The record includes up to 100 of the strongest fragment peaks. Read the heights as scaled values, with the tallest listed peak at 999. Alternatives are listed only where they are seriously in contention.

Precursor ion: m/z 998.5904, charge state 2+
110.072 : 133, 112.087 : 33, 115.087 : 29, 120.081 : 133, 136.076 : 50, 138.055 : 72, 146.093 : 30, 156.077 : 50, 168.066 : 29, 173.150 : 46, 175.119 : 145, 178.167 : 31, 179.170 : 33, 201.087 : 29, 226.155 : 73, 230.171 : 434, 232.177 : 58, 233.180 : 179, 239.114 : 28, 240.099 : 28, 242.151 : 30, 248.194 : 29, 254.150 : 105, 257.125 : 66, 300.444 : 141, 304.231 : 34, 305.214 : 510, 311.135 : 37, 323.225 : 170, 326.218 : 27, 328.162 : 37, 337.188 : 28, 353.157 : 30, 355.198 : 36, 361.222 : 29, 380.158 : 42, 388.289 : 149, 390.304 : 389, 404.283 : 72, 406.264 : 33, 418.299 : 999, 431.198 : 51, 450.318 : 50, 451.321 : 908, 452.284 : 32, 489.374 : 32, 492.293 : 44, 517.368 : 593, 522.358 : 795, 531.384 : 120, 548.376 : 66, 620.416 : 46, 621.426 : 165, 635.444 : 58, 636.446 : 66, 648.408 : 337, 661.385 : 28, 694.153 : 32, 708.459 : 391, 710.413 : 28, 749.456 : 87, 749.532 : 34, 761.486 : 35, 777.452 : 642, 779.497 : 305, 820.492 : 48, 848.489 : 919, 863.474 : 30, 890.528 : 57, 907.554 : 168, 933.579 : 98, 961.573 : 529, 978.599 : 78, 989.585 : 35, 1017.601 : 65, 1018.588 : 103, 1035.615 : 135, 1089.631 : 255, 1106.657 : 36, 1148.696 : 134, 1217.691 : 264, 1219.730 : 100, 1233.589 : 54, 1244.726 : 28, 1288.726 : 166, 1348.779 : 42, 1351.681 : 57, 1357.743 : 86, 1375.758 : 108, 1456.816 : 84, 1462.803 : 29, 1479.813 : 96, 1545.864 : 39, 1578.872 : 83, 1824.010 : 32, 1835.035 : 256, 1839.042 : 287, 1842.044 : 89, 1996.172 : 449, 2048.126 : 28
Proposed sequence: (tmtpro)-IVMEAIQQASVAK(tmtpro) - 99%
Modifications: a TMTpro tag on the N-terminus and a TMTpro tag on K13
Molecular formula: C76[13C]14H156N18[15N]4O25S
Precursor error: -1.1 ppm
Bonds covered: 12 of 12
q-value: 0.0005
Organism: Homo sapiens
Observed mass: 1995.166 Da
Residues the ladder does not order: none
Fragment assignments: y1 at 451.321; y2 at 522.358; y3 at 621.426; y4 at 708.459; y5 at 779.497; y6 at 907.554; y7 at 1035.615; y8 at 1148.696; y9 at 1219.730; y10 at 1348.779; y11 at 1479.813; b1 at 418.299; b2 at 517.368; b3 at 648.408; b4 at 777.452; b5 at 848.489; b6 at 961.573; b7 at 1089.631; b8 at 1217.691; b9 at 1288.726; b10 at 1375.758; b12 at 1545.864; y5-18 at 761.486; y6-17 at 890.528; y7-18 at 1017.601; y7-17 at 1018.588; y11-17 at 1462.803; b10-18 at 1357.743; b11-18 at 1456.816; a1 at 390.304; a2 at 489.374; a3 at 620.416; a4 at 749.456; a5 at 820.492; a6 at 933.579; prec-18^2 at 989.585; prec at 1996.172; int. EA at 201.087; int. IQ at 242.151; int. QQ at 257.125; int. QQA at 328.162; int. VMEA at 431.198; tag ion at 305.214

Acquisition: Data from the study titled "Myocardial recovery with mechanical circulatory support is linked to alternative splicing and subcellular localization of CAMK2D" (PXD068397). Sample organism: Homo sapiens. Protein cleavage by trypsin. Source instrument: Q Exactive HF-X. The software merged each recognised isotope cluster into one peak at charge 1.